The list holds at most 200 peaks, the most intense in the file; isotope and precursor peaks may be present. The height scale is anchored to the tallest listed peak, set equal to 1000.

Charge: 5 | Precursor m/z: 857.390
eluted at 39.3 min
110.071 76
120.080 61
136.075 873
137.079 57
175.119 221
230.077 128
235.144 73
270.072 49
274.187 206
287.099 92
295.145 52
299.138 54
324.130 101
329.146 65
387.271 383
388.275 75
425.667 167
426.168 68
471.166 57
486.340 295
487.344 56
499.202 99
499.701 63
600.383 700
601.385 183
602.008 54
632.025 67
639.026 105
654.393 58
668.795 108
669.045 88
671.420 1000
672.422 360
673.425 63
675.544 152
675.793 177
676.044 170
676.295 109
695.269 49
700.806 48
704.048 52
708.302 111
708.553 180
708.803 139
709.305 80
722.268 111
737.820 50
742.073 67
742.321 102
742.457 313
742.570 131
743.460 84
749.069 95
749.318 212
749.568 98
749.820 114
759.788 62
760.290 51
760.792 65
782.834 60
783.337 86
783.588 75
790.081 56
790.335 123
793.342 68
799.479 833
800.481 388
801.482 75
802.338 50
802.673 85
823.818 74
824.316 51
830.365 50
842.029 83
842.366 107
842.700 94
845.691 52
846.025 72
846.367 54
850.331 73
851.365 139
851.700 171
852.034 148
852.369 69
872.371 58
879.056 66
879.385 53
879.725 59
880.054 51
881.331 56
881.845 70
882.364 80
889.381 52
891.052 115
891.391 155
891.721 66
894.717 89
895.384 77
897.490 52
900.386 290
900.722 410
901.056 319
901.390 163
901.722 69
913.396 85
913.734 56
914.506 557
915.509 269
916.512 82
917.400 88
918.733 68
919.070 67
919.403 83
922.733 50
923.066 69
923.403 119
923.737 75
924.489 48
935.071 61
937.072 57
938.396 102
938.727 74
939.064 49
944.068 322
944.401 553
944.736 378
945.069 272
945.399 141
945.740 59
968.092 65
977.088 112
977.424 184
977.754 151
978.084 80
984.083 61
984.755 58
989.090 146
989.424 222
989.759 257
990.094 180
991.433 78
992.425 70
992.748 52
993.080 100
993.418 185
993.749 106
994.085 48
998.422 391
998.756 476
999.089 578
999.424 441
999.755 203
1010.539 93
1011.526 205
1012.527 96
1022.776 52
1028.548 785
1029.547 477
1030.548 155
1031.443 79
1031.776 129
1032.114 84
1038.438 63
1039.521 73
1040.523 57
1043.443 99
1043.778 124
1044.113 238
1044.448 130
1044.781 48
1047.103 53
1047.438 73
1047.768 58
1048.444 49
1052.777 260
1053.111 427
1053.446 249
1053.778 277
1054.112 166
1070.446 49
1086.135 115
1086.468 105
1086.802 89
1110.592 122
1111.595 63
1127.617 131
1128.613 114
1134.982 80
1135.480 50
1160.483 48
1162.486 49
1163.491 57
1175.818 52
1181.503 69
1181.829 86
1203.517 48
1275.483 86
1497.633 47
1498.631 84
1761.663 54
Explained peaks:
671.420 y6
136.075 immonium Y
799.479 y8
1028.548 y10
600.383 y5
999.089 b23³⁺+2i
914.506 y9
944.401 b22³⁺+i
1029.547 y10+i
998.756 b23³⁺+i
999.424 b23³⁺+3i
1053.111 b24³⁺+i
900.722 b21³⁺+i
998.422 b23³⁺
800.481 y8+i
387.271 y3
944.736 b22³⁺+2i
672.422 y6+i
944.068 b22³⁺
901.056 b21³⁺+2i
742.457 y7
486.340 y4
900.386 b21³⁺
1053.778 b24³⁺+3i
945.069 b22³⁺+3i
915.509 y9+i
1052.777 b24³⁺
1053.446 b24³⁺+2i
175.119 y1
274.187 y2
1011.526 y10-NH3
601.385 y5+i
851.700 b20³⁺+i
425.667 b7²⁺
901.390 b21³⁺+3i
1030.548 y10+2i
852.034 b20³⁺+2i
851.365 b20³⁺
1127.617 y11
230.077 internal-DN
1110.592 y11-NH3
1128.613 y11+i
722.268 b6
324.130 b3
499.202 b8²⁺
1012.527 y10-NH3+i
1010.539 y10-H2O
287.099 internal-NDG
1275.483 b10
802.673 b19³⁺+i
743.460 y7+i
916.512 y9+2i
110.071 immonium H
388.275 y3+i
801.482 y8+2i
823.818 b13²⁺
850.331 b7
852.369 b20³⁺+3i
426.168 internal-FYD
329.146 internal-VND
760.792 b12²⁺+2i
499.701 b8²⁺+i
1111.595 y11-NH3+i
673.425 y6+2i
759.788 b12²⁺
120.080 immonium F
654.393 y6-NH3
137.079 immonium Y+i
471.166 b4
881.331 b14²⁺
487.344 y4+i
1761.663 b14
295.145 internal-FF
760.290 b12²⁺+i
824.316 b13²⁺+i
802.338 b19³⁺
1070.446 b17²⁺
695.269 b11²⁺
Match: GEHM[Oxidation]NHQFYDNEQDKIHQHFFMYYVNDGAANVLVR - 99%
Modified residues: oxidation on M4
Chemical formula: C190H268N54O57S2
Bond coverage: 27 of 34
Protein: Lipoprotein (D2S45_12470, A0A3R8G458)
Stretches of unproven order: G1-H3, N5-H6, Y9-D10, K15-H17, Q18-H19

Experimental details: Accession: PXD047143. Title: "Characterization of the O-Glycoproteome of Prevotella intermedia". The sample originates from Prevotella intermedia ATCC 25611 = DSM 20706. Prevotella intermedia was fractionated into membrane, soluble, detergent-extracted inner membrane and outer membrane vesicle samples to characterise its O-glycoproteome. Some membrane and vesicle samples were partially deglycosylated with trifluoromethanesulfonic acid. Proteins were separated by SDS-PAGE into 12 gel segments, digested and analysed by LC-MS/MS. The digest was prepared with trypsin. These spectra were measured on Orbitrap Fusion Lumos.